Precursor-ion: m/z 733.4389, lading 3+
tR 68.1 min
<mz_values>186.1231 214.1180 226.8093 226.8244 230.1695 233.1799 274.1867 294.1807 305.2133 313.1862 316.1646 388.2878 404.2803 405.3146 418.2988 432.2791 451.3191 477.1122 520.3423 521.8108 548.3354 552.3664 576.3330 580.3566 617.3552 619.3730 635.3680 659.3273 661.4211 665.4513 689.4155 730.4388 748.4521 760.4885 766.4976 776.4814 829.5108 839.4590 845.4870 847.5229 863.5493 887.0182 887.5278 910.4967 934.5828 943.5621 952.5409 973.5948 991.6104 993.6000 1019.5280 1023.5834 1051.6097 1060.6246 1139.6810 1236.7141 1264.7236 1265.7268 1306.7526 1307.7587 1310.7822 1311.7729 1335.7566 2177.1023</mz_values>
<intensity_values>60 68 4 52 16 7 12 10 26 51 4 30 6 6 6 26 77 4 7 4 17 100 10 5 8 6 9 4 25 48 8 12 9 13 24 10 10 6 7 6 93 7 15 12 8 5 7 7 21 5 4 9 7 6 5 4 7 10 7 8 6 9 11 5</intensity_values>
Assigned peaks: 552.37: y2, 863.55: y5, 451.32: y1, 214.12: b2, 186.12: a2, 313.19: b3, 665.45: y3, 305.21: tag ion, 432.28: y5(2+), 661.42: internal LDK[+304.2071], 766.50: y4, 991.61: y7, 548.34: internal DK[+304.2071], 760.49: internal VLDK[+304.2071], 1335.76: b10, 1265.73: b9 M+1, 829.51: y10(2+), 635.37: internal DK[+304.2071]S, 748.45: internal LDK[+304.2071]S, 934.58: y6, 617.36: internal DK[+304.2071]S-H2O, 1307.76: a10, 973.59: b6, 520.34: internal K[+304.2071]S, 1264.72: b9, 887.02: y11(2+), 1060.62: b7, 943.56: y12(2+), 521.81: b7-H2O(2+)
Suggested sequence: NVVLDK[+304.2071]SFGAPTITK[+304.2071] (prob. 99%)
Modifications: a TMTpro tag on K6 and a TMTpro tag on K15 | Elemental formula: C88[13C]14H170N20[15N]4O28 | Error: -0.9 ppm | Matched intensity: 70% | Backbone bonds with an ion: 13 of 14 | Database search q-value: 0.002 | Observed mass: 2197.295 Da | Stretches of unproven order: N1-V2

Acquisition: Cleavage enzyme: trypsin. Instrument | Orbitrap Fusion Lumos.